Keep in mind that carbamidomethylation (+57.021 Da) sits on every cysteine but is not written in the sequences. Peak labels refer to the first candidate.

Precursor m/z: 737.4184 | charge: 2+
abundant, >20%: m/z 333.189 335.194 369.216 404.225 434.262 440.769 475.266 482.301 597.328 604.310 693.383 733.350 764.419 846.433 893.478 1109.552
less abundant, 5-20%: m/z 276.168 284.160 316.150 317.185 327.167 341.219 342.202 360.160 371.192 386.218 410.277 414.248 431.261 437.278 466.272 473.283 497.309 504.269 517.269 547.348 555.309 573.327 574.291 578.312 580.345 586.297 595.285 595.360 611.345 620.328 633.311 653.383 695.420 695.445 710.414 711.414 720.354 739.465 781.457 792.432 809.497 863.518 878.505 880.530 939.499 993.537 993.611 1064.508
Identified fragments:
mz,ion
693.383,y7
764.419,y8 +A
369.216,b3 +[Formyl]-LNL
482.301,b4 +L
597.328,b5 +D
710.414,b6 +L
781.457,b7 +A
878.505,b8 +P
341.219,a3
342.202,LLD internal
Proposed peptide: [Formyl]-LNLLDLAPGGHLGR - 0.40
Precursor neutral mass: 1472.822 Da

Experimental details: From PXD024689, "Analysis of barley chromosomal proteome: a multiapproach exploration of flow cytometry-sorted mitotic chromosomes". Sample organism: Hordeum vulgare. The study characterises the proteome of barley mitotic metaphase chromosomes purified by flow cytometric sorting, testing several nuclease-assisted protein extraction and peptide fractionation protocols. Enrichment of chromosomal proteins was assessed against the original root-tip homogenate and the chromosome-depleted fraction. Conditions of this sample: strain: Morex. Proteolysis: trypsin. What were the spectra measured on? maXis.